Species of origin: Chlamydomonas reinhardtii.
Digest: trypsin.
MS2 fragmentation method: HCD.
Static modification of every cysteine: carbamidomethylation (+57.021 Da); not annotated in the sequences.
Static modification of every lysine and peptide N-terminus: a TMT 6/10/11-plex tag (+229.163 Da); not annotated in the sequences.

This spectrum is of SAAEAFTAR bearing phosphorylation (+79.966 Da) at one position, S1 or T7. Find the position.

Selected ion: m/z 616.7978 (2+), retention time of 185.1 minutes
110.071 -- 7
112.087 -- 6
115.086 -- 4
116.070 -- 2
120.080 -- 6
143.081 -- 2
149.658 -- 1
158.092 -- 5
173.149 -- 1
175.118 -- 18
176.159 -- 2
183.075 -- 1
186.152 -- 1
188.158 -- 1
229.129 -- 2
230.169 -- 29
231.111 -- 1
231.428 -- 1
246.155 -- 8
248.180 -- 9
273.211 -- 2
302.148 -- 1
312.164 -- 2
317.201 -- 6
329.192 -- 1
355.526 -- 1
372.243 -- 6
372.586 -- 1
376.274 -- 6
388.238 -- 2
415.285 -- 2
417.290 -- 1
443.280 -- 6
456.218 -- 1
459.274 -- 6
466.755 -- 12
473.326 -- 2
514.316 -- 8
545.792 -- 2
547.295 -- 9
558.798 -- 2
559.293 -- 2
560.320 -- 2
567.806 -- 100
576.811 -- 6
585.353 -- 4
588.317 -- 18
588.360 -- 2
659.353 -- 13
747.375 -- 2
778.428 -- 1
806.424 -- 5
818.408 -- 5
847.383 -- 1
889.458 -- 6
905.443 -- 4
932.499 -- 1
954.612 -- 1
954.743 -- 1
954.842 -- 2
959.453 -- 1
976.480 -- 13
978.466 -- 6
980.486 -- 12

Ion(s) b3 at 459.274, b4 at 588.317 and b5 at 659.353: match for T7, no match for S1. The modified site is T7, giving SAAEAFT[Phospho]AR.

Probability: 0.99
Annotation:
imm(R-NH3)	112.09
internal AA-CO	115.09
imm(F)	120.08
internal AA	143.08
y1-NH3	158.09
y1	175.12
y2-NH3	229.13
intact tag	230.17
y2	246.16
b1	317.20
y3-H3PO4	329.19
b2	388.24
b3	459.27
y5-H3PO4	547.30
a4	560.32
parent-H3PO4++	567.81
b4	588.32
b5	659.35
y7-H3PO4	747.38
a6	778.43
b6	806.42
y8-H3PO4	818.41
b7-H3PO4	889.46